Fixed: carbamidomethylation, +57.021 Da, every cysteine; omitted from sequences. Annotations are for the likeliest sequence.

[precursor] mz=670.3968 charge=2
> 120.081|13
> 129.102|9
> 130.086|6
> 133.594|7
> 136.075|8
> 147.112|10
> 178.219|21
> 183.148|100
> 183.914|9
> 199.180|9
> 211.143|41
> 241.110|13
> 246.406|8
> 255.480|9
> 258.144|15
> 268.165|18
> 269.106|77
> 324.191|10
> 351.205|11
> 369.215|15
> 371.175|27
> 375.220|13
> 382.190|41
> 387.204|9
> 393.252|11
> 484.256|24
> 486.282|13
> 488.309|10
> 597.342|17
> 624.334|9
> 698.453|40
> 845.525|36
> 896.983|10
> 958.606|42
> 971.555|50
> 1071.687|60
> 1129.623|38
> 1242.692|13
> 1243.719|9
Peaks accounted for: 698.453 y6; 845.525 y7; 958.606 y8; 1071.687 y9; 269.106 b2; 382.190 b3; 624.334 b5-H2O; 241.110 a2; 120.081 imm(F)
Leading candidate: MHLLFPLTLVR - probable
Modified residues: none | Formula: C64H106N16O13S | Monoisotopic mass: 1338.7846 Da | Matched intensity: 38% | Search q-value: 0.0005 | Source protein: Transmembrane protein 59 (TMEM59, Q9BXS4) | Stretches of unproven order: M1-H2, P6-R11

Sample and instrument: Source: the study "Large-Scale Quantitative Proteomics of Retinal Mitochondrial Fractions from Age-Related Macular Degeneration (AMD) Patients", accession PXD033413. The sample was taken from Homo sapiens. Sample conditions: material: retinal pigment epithelium, organelle-enriched fraction; clinical group: early AMD (Minnesota Grading System stage 2). The protein sample was treated with trypsin for digestion. The peptides were measured on Orbitrap Fusion Lumos.